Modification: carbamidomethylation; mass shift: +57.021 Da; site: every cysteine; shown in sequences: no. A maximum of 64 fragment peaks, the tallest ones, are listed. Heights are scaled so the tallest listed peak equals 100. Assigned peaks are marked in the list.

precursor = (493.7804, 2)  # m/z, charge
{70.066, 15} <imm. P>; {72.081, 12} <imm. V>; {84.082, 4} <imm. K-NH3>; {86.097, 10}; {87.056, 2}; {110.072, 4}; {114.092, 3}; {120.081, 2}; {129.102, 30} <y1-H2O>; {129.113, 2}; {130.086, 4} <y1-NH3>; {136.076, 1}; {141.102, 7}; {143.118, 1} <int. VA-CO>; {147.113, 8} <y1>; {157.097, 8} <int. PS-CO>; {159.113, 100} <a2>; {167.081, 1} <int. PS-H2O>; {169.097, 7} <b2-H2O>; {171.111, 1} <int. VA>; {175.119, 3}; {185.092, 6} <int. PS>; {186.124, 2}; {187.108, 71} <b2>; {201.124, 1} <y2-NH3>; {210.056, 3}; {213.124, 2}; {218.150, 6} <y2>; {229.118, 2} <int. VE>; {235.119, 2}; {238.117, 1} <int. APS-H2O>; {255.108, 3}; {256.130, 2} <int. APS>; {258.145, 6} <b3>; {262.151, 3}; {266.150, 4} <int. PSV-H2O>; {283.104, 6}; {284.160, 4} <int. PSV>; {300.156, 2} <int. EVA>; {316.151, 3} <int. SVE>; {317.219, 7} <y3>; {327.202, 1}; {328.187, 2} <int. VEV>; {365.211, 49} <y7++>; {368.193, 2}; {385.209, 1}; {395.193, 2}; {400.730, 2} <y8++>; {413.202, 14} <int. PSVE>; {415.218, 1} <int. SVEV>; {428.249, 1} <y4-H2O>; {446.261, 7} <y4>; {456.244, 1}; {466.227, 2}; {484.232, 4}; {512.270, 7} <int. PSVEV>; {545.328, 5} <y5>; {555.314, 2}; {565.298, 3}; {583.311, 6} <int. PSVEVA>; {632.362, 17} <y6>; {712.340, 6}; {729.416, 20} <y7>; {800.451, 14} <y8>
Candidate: SVAPSVEVAK (confident)
Modifications: none; Share of listed intensity explained: 85%; Source protein: Ribosomal L1 domain-containing protein (CELE_F53F4.11, Q20720); Position in protein: 121-130; Organism: Caenorhabditis elegans

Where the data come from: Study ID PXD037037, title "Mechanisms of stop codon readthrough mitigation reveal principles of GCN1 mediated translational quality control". Species in the dataset: Caenorhabditis elegans and Homo sapiens. Digestion: trypsin. The measurements used Q Exactive HF as the mass spectrometer and HCD for fragmentation.